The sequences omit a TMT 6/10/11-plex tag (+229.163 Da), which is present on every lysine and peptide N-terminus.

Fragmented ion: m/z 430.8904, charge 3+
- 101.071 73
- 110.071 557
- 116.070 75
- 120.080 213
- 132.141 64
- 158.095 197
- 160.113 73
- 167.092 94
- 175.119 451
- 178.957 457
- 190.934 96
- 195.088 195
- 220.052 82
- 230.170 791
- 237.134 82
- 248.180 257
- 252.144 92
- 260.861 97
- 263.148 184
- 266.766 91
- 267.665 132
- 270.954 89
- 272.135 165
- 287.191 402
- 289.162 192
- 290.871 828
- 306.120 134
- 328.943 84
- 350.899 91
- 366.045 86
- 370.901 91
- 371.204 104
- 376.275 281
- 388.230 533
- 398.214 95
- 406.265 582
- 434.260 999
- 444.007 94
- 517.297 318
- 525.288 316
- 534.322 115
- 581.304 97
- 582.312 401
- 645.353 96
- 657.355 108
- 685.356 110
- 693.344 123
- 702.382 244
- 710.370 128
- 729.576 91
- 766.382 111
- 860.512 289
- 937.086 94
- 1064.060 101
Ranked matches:
* GFM[Oxidation]QGHVNR (99%)
Mods: oxidation on M3
Formula: C52[13C]4H88N17[15N]O15S
Intensity explained: 63%
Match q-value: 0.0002
Residues whose order the peaks leave open: none
Ion assignments:
101.07 imm. Q
110.07 imm. H
120.08 imm. F
158.10 y1-NH3+
167.09 internal GH-CO
175.12 y1+
195.09 internal GH
230.17 cleaved tag
237.13 internal HV
263.15 y4++
272.14 y2-NH3+
287.19 b1+
289.16 y2+
371.20 y3-NH3+
388.23 y3+
406.27 a2+
434.26 b2+
517.30 b3-CH4SO+
525.29 y4+
582.31 y5+
645.35 b4-CH4SO+
693.34 y6-NH3+
702.38 b5-CH4SO+
710.37 y6+
766.38 b5+

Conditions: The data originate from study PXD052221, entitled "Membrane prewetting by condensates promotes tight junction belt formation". Organism of origin: Canis lupus familiaris. Experimental condition: strain: MDCK-II. Digest: trypsin. Measurements were performed with Orbitrap Fusion Lumos as the instrument.